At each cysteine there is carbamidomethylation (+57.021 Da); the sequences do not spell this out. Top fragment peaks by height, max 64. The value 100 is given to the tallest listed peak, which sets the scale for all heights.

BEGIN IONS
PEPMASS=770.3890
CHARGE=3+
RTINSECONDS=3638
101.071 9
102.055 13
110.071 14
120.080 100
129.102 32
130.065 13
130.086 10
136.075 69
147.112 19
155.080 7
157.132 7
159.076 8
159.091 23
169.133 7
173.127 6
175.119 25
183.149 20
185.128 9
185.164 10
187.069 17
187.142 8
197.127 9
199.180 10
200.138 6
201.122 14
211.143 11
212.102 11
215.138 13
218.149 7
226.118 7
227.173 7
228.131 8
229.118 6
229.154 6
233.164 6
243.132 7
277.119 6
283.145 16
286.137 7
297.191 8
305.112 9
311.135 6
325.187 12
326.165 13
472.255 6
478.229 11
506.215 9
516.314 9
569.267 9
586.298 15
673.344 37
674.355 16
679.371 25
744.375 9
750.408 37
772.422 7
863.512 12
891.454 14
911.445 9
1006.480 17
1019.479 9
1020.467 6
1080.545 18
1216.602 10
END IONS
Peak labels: 175.119 [y1], 516.314 [y4], 679.371 [y5], 750.408 [y6], 863.512 [y7], 1080.545 [y9], 674.355 [y12^2], 311.135 [b2], 1019.479 [b8], 283.145 [a2], 155.080 [internal GP], 157.132 [internal LA-28], 159.076 [internal TG], 183.149 [internal PI-28], 185.128 [internal LA], 211.143 [internal PI], 215.138 [internal IE-28], 243.132 [internal IE], 325.187 [internal GPIG], 102.055 [immonium E], 110.071 [immonium H], 120.080 [immonium F], 136.075 [immonium Y], 159.091 [immonium W]
Peptide: YFWIHNTGPIGCLAYVIER (secure, 99%)
Modifications: only the fixed ones | Molecular formula: C109H157N27O27S | Precursor mass error: -0.5 ppm | Matched intensity: 53% | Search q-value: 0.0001 | Neutral mass: 2308.145 Da | Order not shown by the fragments: Y1-F2, W3-T7, P9-I10, G11-C12, V16-E18

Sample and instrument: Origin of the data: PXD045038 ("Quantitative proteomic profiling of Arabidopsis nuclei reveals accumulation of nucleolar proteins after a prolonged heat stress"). Sampled organism(s): Arabidopsis thaliana. The study asks how heat stress changes the nuclear proteome of Arabidopsis seedlings. Nuclei were isolated from 15-day-old Col-0 seedlings at 22 °C, after 37 °C for 4 h or 24 h, and after 24 h recovery at 22 °C, with three biological replicates each, and analysed by label-free quantification. Conditions of this sample: strain: Col-0; material: seedling nuclei; time: 15-day-old seedlings; medium: MS medium with 1% sucrose; extract: nuclear protein extract. Digestion: trypsin. MS/MS acquired on Q Exactive Plus.